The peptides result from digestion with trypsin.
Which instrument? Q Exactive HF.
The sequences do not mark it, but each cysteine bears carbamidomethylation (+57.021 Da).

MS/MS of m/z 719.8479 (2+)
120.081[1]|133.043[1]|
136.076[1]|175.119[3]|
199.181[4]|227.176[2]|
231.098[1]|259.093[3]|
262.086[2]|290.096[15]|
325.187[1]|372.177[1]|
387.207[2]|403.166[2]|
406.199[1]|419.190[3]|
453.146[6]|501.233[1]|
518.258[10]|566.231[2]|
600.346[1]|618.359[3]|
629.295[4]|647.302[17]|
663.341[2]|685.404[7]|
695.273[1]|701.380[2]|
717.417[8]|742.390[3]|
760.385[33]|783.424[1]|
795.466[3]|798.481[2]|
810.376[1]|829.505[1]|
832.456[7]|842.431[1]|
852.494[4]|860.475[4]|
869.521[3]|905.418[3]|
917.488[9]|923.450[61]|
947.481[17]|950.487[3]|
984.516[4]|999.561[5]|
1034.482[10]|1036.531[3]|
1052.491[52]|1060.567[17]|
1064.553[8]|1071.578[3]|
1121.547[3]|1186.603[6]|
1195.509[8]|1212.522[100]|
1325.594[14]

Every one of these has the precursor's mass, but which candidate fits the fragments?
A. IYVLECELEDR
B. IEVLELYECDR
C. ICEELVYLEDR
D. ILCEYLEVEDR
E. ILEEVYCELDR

D, sequence ILCEYLEVEDR. Matched b and y ions stand at 4 for A, 3 for B, 5 for C, 11 for D and 4 for E.

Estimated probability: 99%
Assigned peaks: C(cam) immonium = 133.043; Y immonium = 136.076; y1 = 175.119; a2 = 199.181; b2 = 227.176; b3 = 387.207; internal LCE = 403.166; internal EYL = 406.199; y3 = 419.190; internal CEY = 453.146; y4-NH3 = 501.233; y4 = 518.258; internal LCEY = 566.231; y5-H2O = 629.295; y5 = 647.302; y6 = 760.385; y7 = 923.450; y8-H2O = 1034.482; y8 = 1052.491; y9-NH3 = 1195.509; y9 = 1212.522; y10 = 1325.594